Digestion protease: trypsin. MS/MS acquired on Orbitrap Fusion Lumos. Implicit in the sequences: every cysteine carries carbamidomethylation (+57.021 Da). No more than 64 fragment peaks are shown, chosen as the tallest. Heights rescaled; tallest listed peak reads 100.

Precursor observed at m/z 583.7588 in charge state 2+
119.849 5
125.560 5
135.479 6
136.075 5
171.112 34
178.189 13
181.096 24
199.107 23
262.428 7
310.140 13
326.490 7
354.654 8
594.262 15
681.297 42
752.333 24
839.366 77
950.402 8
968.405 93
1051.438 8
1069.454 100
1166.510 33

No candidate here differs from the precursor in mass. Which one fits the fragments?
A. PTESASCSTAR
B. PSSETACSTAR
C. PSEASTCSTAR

A. Series b and y, matched ions: 7 for A, 2 for B and 2 for C.

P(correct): 99%
Peak annotations:
594.262	y5
681.297	y6
752.333	y7
839.366	y8
968.405	y9
1069.454	y10
199.107	b2
950.402	y9-H2O
1051.438	y10-H2O
181.096	b2-H2O
310.140	b3-H2O
171.112	a2
1166.510	precursor